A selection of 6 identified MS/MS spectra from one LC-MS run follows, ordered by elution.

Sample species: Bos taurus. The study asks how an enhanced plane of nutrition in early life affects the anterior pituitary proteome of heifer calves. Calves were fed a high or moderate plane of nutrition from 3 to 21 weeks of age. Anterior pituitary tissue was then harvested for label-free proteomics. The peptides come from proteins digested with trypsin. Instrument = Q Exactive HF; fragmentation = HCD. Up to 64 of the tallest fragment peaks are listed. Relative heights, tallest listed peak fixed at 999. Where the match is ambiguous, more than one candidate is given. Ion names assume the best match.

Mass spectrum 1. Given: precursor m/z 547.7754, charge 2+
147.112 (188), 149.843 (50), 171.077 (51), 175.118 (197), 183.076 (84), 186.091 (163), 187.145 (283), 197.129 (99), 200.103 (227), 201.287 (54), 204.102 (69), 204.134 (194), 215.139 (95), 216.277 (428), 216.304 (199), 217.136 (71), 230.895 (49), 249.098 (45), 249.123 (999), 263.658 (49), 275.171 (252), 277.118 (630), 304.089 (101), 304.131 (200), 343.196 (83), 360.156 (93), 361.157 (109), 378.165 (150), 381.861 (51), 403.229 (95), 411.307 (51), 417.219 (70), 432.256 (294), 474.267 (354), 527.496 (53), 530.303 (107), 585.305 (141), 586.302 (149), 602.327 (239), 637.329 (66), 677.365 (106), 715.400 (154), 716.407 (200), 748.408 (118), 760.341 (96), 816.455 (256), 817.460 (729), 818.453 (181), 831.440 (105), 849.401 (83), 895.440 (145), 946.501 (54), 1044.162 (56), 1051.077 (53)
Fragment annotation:
200.103 b2
175.118 y1
895.440 y7
748.408 y6
530.303 y4
677.365 y5
831.440 y7-CH4SO
183.076 b2-NH3
417.219 y3
Top candidate: AQM[+15.9949]AFLNQR (90%)
Modified residues: oxidation on M3
Precursor mass error: +2.2 ppm
Protein: Secretogranin-1 (CHGB, A0A140T885)
Organism: Bos taurus

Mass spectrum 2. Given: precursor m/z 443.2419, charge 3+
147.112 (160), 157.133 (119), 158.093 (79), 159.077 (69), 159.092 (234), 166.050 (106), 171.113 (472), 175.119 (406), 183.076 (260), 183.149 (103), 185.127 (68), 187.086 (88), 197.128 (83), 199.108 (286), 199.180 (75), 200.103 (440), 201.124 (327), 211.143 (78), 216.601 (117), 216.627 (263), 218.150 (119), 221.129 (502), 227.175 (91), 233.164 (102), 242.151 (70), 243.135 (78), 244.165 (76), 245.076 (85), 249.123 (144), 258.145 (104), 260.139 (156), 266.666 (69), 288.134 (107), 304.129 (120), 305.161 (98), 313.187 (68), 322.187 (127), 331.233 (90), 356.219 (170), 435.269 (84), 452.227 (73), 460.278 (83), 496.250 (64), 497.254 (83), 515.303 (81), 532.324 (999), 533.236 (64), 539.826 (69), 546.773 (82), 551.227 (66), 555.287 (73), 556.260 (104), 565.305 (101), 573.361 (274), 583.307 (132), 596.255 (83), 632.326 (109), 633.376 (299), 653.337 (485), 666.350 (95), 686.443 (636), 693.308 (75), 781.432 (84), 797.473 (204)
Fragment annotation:
201.124 a2
147.112 y1
583.307 b5
632.326 y5
258.145 y2-NH3
565.305 b5-H2O
Top candidate: DLKPELDELQK (90%)
Modified residues: none
Precursor mass error: +0.6 ppm
Protein: Golgin B1 (GOLGB1, A0AAA9SMB5)
Organism: Bos taurus

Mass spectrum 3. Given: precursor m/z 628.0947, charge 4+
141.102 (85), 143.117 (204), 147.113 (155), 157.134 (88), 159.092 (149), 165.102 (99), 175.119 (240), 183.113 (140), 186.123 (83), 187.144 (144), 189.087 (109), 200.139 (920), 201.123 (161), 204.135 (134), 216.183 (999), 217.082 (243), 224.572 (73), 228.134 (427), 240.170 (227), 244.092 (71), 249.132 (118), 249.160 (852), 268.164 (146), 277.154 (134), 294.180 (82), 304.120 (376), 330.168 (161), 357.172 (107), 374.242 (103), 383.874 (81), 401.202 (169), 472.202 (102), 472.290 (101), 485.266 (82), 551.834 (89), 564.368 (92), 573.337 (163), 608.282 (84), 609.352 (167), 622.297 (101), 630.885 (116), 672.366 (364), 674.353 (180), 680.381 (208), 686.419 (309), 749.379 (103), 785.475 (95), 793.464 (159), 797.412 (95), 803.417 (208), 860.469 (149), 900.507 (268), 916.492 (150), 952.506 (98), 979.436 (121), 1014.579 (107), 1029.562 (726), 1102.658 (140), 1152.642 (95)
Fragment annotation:
249.160 a2
1029.562 y9
672.366 y6
175.119 y1
803.417 y7
401.202 int(SELA)
330.168 int(ISE)
916.492 y8
860.469 y15(2+)
277.154 b2
Top candidate: YISELAITARPHQIIMPSAIER (90%)
Modified residues: none
Precursor mass error: -1.0 ppm
Looks chimeric with: NIEDVIAQGIGK [z=2] - y1 147.113, y2 204.135, b2 228.134, y4 374.242, b4 472.202, y6 573.337, y7 686.419

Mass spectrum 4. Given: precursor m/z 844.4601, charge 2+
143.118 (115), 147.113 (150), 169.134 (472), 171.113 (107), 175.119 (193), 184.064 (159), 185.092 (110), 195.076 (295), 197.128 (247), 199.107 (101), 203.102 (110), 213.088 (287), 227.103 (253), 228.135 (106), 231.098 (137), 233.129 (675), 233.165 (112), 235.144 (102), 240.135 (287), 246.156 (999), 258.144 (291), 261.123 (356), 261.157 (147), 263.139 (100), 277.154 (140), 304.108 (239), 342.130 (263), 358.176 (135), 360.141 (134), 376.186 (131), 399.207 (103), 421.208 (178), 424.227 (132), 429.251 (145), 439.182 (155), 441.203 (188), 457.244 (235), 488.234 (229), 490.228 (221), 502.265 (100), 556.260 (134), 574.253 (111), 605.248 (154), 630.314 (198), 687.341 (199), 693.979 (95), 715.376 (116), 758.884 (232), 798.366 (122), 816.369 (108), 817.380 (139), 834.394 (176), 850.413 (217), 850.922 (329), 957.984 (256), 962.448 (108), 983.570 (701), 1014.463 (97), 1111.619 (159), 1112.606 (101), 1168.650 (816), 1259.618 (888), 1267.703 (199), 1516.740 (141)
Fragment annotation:
1168.650 y13
983.570 y10
258.144 b3
240.135 b3-H2O
687.341 b8-H2O
1267.703 y14
175.119 y1
421.208 b4
1111.619 y12
502.265 b5-H2O
Top candidate: GSIYVGGAPNVAVLTGGR (90%)
Modified residues: none
Precursor mass error: +0.2 ppm
Protein: Basement membrane-specific heparan sulfate proteoglycan core protein (HSPG2, A0AAA9TDR0)
Organism: Bos taurus

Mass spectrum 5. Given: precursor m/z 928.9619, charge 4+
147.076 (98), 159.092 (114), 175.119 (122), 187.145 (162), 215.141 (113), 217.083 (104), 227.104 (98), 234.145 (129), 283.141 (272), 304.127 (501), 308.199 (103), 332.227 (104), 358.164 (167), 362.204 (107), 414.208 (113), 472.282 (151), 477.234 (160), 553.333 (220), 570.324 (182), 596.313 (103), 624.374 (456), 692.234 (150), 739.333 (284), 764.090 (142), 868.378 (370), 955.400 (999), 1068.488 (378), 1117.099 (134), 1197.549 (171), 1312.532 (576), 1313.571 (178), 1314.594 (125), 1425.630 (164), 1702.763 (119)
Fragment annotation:
955.400 y8
1312.532 y11
624.374 b6
1068.488 y9
868.378 y7
739.333 y6
283.141 b3-H2O
1197.549 y10
358.164 int(IDE)
1425.630 y12
477.234 y4
234.145 y2
362.204 y3
217.083 int(SE)
227.104 int(PE)
Top candidate: DGKPLLPEAEEKPKPLSESELIDELSEDFDQSK (90%)
Modified residues: none
Precursor mass error: -1.9 ppm

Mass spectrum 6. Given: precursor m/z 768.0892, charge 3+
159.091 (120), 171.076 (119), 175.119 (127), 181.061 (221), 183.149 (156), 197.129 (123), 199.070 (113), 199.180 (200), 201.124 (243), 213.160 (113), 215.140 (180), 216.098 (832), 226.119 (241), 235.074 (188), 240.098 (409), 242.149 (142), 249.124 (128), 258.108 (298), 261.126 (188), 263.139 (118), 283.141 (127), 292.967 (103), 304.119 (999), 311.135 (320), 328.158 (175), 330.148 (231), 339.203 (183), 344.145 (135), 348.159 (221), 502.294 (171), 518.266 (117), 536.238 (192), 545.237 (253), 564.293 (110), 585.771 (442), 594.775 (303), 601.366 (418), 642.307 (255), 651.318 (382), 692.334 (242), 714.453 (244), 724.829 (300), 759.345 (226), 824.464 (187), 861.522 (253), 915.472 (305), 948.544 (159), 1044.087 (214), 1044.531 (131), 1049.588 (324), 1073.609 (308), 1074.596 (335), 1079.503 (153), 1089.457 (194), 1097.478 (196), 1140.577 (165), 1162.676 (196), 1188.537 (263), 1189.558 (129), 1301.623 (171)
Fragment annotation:
216.098 b2
601.366 y5
1049.588 y9
915.472 b8
861.522 y7
714.453 y6
1044.087 y18(2+)
1162.676 y10
339.203 int(LPQ)
502.294 y4
1140.577 b10
948.544 y8
199.070 b2-NH3
Top candidate: SQFEGRPLPQLTSFIVNQLK (90%)
Modified residues: none
Precursor mass error: -1.0 ppm
Protein: PDZ domain-containing protein 8 (PDZD8, E1BPC2)
Organism: Bos taurus